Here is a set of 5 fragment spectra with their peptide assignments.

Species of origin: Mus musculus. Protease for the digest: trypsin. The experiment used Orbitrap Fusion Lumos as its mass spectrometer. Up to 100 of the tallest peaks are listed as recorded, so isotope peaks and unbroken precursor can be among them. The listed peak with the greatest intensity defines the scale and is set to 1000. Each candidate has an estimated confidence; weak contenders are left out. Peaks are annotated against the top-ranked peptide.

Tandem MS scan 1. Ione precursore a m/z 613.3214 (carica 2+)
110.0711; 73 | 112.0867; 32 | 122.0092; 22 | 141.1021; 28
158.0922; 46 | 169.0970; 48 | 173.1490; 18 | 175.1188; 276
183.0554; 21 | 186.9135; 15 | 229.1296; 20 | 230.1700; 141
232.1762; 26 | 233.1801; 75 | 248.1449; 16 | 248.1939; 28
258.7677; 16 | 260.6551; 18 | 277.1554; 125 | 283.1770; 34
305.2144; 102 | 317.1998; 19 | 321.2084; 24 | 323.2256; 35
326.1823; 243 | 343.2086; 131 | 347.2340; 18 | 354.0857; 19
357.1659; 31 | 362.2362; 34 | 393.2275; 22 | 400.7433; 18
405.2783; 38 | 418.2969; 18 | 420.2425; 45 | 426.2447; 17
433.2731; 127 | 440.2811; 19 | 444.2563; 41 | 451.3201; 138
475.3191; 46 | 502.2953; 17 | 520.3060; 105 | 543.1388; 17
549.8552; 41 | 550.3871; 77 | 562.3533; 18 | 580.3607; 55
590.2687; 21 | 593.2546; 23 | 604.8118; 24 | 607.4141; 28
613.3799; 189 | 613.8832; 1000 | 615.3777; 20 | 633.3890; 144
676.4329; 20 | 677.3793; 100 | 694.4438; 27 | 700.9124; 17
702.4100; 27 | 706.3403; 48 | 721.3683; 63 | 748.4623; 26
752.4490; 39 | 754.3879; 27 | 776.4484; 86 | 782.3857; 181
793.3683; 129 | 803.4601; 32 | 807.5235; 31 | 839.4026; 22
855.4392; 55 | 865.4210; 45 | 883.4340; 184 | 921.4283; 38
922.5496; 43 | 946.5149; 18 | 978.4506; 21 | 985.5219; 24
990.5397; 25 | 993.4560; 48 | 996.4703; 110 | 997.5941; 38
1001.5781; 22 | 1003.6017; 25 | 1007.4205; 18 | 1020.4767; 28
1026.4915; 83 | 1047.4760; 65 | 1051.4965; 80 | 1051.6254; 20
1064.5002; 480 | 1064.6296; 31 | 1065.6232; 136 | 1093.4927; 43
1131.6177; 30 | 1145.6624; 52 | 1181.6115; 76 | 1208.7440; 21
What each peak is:
Imm-R-NH3: 112.0867
y1-NH3: 158.0922
y1: 175.1188
y2-NH3: 229.1296
whole tag: 305.2144
y3-NH3: 326.1823
y3: 343.2086
a1: 405.2783
y4-H2O: 426.2447
b1: 433.2731
y4: 444.2563
b2-H2O: 502.2953
b2: 520.3060
y5: 593.2546
precursor-NH3 2+: 604.8118
b3-H2O: 615.3777
b3: 633.3890
y6: 706.3403
a4: 754.3879
b4: 782.3857
y7: 793.3683
a5: 855.4392
b5-H2O: 865.4210
b5: 883.4340
Ranking:
* [+304.2071]-QSLC[+45.9877]TPAR 90%
Taxon: Mus musculus

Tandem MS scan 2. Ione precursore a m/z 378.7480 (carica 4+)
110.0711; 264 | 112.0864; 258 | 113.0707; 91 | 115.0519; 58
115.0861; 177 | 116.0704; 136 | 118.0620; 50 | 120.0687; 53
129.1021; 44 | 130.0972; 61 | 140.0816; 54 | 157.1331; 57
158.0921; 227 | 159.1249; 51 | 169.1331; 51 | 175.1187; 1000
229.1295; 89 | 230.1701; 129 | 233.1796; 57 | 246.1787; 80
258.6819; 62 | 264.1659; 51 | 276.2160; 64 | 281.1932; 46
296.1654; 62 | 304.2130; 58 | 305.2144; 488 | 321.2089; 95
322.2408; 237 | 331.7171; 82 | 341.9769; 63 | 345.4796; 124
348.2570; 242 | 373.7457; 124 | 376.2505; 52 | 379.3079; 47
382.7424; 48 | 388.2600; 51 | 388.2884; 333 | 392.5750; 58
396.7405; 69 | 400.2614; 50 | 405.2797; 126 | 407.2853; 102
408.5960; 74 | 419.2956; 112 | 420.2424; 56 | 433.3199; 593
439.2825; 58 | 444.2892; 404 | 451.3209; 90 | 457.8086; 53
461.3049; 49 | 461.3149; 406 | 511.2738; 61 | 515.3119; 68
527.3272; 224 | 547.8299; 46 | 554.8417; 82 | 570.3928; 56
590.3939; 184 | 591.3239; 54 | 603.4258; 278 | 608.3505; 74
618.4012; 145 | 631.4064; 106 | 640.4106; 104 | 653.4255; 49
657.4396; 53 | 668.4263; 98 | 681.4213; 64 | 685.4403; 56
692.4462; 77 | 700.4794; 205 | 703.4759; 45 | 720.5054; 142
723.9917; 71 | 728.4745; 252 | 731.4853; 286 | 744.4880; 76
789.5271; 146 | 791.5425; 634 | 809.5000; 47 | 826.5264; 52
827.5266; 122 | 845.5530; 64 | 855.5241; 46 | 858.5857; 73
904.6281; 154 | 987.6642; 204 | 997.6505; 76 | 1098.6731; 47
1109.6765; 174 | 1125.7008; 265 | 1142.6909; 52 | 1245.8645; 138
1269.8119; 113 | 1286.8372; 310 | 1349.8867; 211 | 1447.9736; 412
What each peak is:
Imm-R-NH3: 112.0864
y1-NH3: 158.0921
y1: 175.1187
b2-NH3 2+: 296.1654
y2 2+: 304.2130
whole tag: 305.2144
b4 2+: 396.7405
a1: 433.3199
b1: 461.3149
y2-NH3: 590.3939
b2-NH3: 591.3239
b2: 608.3505
b3-CH4SO: 657.4396
y3-NH3: 703.4759
y3: 720.5054
b4-CH4SO: 728.4745
y4: 791.5425
y5: 904.6281
y6-CH4SO: 987.6642
Ranking:
* (+304.21)-RM(+15.99)LAIK(+304.21)R 99%
Monoisotopic mass: 1510.9627 Da
Taxon: Mus musculus

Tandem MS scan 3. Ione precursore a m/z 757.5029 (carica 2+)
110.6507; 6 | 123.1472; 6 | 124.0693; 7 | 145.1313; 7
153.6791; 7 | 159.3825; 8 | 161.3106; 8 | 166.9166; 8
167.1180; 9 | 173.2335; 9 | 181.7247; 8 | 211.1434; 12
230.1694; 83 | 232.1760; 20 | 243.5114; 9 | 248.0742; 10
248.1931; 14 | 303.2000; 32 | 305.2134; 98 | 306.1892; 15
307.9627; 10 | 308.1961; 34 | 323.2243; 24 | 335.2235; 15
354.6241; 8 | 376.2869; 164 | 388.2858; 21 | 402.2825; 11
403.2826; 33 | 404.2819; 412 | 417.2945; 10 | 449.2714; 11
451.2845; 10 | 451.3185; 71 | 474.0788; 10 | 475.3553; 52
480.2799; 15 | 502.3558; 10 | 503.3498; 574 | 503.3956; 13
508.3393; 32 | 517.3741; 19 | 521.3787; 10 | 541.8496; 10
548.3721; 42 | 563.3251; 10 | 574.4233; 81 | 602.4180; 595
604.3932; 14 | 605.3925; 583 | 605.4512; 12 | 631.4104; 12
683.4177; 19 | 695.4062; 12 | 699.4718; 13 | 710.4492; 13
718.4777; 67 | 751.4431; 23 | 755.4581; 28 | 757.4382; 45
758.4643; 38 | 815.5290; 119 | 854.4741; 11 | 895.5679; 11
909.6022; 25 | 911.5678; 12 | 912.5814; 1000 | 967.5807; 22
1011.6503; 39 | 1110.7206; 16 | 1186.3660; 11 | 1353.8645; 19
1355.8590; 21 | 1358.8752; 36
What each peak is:
internal PL: 211.1434
whole tag: 305.2134
internal PPL: 308.1961
a1: 376.2869
b1: 404.2819
y1: 451.3185
a2: 475.3553
b2: 503.3498
y2: 508.3393
a3: 574.4233
b3: 602.4180
y3: 605.3925
b4: 699.4718
y4: 718.4777
y5: 815.5290
b6: 909.6022
y6: 912.5814
y7: 1011.6503
y8: 1110.7206
Ranking:
* (+304.21)-VVVPPLPGK(+304.21) 99%
Monoisotopic mass: 1512.9889 Da
Taxon: Mus musculus

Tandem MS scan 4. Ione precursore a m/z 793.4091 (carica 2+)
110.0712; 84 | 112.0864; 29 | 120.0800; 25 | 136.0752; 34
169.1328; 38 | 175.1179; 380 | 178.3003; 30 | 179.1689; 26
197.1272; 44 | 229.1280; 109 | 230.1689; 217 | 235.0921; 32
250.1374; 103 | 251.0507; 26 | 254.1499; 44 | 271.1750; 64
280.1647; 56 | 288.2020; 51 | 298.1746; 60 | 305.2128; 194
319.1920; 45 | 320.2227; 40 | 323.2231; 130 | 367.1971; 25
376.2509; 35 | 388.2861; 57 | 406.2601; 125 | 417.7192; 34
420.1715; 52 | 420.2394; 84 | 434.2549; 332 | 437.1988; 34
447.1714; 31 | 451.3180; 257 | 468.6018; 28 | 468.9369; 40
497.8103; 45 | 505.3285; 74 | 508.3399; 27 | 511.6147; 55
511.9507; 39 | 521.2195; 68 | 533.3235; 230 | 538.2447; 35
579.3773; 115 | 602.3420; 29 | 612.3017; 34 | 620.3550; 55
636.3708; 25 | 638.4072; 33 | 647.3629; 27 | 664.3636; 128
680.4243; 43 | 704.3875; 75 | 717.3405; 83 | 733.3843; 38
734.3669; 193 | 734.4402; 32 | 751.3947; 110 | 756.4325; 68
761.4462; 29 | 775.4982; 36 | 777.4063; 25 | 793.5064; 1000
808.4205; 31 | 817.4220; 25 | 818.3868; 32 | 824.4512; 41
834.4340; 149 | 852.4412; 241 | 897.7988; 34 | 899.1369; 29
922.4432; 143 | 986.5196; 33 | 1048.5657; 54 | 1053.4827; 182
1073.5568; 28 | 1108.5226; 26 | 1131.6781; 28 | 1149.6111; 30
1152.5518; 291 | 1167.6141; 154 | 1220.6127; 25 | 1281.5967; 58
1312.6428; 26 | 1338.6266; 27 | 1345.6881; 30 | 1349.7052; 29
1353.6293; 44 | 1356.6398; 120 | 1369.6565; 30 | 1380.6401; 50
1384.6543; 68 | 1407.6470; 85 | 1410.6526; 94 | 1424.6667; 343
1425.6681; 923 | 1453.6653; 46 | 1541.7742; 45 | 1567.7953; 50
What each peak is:
Imm-R-NH3: 112.0864
y1: 175.1179
y2-NH3: 271.1750
internal TPV-H2O: 280.1647
y2: 288.2020
internal TPV: 298.1746
whole tag: 305.2128
a1: 406.2601
y3-NH3: 420.1715
b1: 434.2549
y3: 437.1988
internal PVTC[+45.9877]: 447.1714
a2: 505.3285
y4-NH3: 521.2195
b2: 533.3235
y4: 538.2447
a3: 636.3708
b3: 664.3636
y6-NH3: 717.3405
b4-H2O: 733.3843
y6: 734.3669
b4: 751.3947
y7-NH3: 818.3868
a5: 824.4512
b5-H2O: 834.4340
b5: 852.4412
y8: 922.4432
b7: 1048.5657
y9: 1053.4827
b8: 1149.6111
y10: 1152.5518
Ranking:
* [+304.2071]-EVMSTPVTC[+45.9877]LR 90%
Taxon: Mus musculus

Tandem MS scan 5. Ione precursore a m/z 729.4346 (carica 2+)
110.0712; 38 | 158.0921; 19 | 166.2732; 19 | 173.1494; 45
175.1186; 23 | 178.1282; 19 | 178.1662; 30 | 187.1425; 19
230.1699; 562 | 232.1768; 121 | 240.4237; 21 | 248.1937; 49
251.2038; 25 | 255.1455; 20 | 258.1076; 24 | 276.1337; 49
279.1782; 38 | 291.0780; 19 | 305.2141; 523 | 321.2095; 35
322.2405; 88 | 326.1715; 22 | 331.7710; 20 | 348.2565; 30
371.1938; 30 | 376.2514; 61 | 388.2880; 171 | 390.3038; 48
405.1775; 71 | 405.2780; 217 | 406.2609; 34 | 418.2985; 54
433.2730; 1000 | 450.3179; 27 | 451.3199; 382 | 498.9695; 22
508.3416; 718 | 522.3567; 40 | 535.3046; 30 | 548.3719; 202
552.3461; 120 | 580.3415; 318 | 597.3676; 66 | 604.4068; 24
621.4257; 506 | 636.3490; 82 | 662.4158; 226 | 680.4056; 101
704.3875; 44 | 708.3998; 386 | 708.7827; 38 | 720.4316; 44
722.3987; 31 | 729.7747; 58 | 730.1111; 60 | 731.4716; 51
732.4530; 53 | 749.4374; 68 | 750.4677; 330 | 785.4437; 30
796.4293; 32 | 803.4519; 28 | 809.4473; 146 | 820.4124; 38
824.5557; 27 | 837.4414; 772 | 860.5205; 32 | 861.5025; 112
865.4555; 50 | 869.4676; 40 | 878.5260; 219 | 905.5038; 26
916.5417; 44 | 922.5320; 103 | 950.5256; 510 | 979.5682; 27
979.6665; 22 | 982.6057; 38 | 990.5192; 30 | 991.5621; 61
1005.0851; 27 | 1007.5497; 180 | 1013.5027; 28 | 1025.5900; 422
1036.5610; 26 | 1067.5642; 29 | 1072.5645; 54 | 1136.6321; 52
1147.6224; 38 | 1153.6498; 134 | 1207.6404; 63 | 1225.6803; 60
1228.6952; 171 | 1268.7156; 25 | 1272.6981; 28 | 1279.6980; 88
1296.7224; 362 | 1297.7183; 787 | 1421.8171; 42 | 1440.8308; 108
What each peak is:
internal QE: 258.1076
internal FQ: 276.1337
whole tag: 305.2141
internal QEL: 371.1938
internal FQE: 405.1775
a1: 405.2780
b1: 433.2730
y1: 451.3199
y2: 508.3416
a2: 552.3461
b2: 580.3415
y3: 621.4257
a3: 680.4056
b3: 708.3998
precursor-H2O 2+: 720.4316
y4-H2O: 732.4530
y4: 750.4677
a4: 809.4473
b4-NH3: 820.4124
b4: 837.4414
y5-H2O: 860.5205
y5-NH3: 861.5025
y5: 878.5260
a5: 922.5320
b5: 950.5256
b6-NH3: 990.5192
b6: 1007.5497
y6: 1025.5900
Ranking:
* (+304.21)-QFQELGK(+304.21) 99%
Monoisotopic mass: 1456.8535 Da
Taxon: Mus musculus